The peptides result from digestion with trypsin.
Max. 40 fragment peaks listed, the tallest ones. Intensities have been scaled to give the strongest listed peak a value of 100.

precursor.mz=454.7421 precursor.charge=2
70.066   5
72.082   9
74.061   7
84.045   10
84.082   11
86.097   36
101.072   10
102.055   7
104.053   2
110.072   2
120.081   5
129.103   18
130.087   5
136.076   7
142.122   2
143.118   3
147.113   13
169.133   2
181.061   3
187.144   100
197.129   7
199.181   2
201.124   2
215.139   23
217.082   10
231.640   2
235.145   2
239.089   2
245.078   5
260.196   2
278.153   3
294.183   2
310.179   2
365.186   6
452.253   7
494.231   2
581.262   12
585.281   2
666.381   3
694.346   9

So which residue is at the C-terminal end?
It is lysine (K).

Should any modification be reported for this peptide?
Negative.

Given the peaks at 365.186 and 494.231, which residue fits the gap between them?
The residue mass of glutamate (E) is 129.043, which matches the gap of 129.045.

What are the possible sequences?
#1 TLLSESMK (prob. 99%)

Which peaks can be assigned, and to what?
a1 74.061
imm E-H2O 84.045
imm K-NH3 84.082
imm L/I 86.097
imm E 102.055
imm M 104.053
y1-H2O 129.103
y1-NH3 130.087
y1 147.113
a2 187.144
b2-H2O 197.129
internal-LS 201.124
b2 215.139
internal-SE 217.082
y2 278.153
y3 365.186
y4 494.231
y5 581.262
y6 694.346